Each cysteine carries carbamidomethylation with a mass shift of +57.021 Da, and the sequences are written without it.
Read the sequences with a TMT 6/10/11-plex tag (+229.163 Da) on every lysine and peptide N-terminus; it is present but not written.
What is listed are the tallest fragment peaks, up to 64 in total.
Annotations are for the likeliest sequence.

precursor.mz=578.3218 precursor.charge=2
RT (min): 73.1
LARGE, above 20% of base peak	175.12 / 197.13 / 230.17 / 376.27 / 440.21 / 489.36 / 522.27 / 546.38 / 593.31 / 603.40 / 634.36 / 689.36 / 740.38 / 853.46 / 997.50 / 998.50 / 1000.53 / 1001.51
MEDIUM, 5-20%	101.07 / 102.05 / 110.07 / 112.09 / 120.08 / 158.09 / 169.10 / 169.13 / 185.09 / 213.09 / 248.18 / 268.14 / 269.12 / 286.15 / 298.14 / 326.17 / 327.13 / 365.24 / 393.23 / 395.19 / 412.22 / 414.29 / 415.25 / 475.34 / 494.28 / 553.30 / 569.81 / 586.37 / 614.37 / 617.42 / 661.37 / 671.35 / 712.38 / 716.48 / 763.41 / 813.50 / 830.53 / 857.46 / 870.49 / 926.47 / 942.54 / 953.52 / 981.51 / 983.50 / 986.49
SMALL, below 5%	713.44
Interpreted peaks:
* 175.12 = y1 +R
* 634.36 = y5
* 763.41 = y6 +E
* 393.23 = b1 +Y
* 522.27 = b2 +E
* 593.31 = b3 +A
* 740.38 = b4 +F
* 853.46 = b5 +L
* 158.09 = y1-NH3
* 286.15 = y2-NH3
* 365.24 = a1
* 494.28 = a2
* 712.38 = a4
* 569.81 = precursor-NH3++
* 101.07 = Q immonium
* 102.05 = E immonium
* 112.09 = R-NH3 immonium
* 120.08 = F immonium
* 230.17 = intact tag
Hits:
- YEAFLQR (99%)
Modified residues: only the fixed ones
Molecular formula: C51[13C]4H83N12[15N]O14
Calculated monoisotopic mass: 1154.6287 Da
Error: +0.3 ppm
Share of listed intensity explained: 36%
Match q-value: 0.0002
From protein: Myosin IC (MYO1C, A0ABI8ALD7)
Neutral mass: 1154.629 Da

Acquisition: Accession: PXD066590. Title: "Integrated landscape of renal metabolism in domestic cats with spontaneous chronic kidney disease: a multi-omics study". Species sampled: Felis catus. Sample details: material: kidney cortex. The proteins underwent trypsin digestion. Note that the instrument was Orbitrap Fusion Lumos.